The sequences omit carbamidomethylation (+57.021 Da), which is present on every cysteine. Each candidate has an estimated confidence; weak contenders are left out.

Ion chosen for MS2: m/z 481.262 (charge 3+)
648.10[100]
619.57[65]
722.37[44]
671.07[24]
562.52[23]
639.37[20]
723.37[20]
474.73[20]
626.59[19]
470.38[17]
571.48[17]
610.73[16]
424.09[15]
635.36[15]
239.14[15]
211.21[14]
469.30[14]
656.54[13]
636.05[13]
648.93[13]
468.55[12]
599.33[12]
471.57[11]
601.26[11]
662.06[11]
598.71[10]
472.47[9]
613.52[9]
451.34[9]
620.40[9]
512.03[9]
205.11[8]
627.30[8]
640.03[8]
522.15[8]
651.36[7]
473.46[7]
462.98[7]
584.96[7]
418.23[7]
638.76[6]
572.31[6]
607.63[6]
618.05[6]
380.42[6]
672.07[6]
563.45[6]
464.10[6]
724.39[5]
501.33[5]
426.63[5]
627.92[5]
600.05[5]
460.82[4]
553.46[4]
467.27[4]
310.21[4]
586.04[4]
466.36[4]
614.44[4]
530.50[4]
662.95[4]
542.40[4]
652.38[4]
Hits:
#1 FGNTAVLDKFTTK, probability 0.90
Mods: none
Chemical formula: C66H104N16O20
Theoretical neutral mass: 1440.7613 Da
Intensity explained: 34%
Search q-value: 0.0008
Protein: TOG domain-containing protein (CHLRE_03g149800v5, A0A2K3DVM6)
Observed mass: 1440.764 Da
Order not shown by the fragments: A5-K13
Peak annotations:
512.03,y9^2
562.52,y10^2 +T
619.57,y11^2 +N
648.10,y12^2 +G
205.11,b2 +FG
722.37,y6-NH3
723.37,y6-NH3 isotope

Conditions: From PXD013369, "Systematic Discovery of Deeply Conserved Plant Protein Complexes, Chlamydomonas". This sample is of Chlamydomonas reinhardtii origin. Protein cleavage by trypsin. Fragments were measured at unit resolution, so match them within 0.5 m/z.